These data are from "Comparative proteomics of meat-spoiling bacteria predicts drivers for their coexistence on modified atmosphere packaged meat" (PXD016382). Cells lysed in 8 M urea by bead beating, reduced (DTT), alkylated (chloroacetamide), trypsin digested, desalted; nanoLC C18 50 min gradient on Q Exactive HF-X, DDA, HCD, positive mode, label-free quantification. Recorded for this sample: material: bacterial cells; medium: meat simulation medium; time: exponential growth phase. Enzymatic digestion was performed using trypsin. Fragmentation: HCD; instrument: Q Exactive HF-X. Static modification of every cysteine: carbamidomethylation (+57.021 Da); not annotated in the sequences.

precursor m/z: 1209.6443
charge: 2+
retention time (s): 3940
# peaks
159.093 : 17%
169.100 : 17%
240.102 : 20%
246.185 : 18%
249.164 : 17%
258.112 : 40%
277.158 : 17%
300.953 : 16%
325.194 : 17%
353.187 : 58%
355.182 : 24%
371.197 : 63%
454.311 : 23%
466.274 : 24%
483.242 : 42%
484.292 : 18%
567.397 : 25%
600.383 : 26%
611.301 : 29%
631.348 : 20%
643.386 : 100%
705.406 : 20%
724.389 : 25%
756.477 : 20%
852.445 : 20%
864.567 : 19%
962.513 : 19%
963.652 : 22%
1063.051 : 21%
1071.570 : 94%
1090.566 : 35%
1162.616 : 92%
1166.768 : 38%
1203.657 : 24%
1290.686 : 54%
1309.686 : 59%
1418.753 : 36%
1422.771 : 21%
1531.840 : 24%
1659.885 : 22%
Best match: YLPAWQQLQSLQEQMNTIVK - 99%
Theoretical neutral mass: 2417.2413 Da
Precursor error: +13.5 ppm
Explained intensity: 51%
Backbone bonds with an ion: 10 of 19
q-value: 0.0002
Precursor neutral mass: 2417.274 Da
Marked peaks: y_18++ (1071.570) | internal LQE (371.197) | internal LQE-H2O (353.187) | y_11 (1290.686) | internal PAWQ (483.242) | y_12 (1418.753) | y_9 (1090.566) | internal PAWQQ (611.301) | internal PAWQQL (724.389) | y_13 (1531.840) | y_10 (1203.657) | internal PAW (355.182) | y_14 (1659.885) | y_18-NH3++ (1063.051) | y_6 (705.406) | y_8 (962.513) | y_2 (246.185) | b_2 (277.158) | imm(W) (159.093) | a_2 (249.164)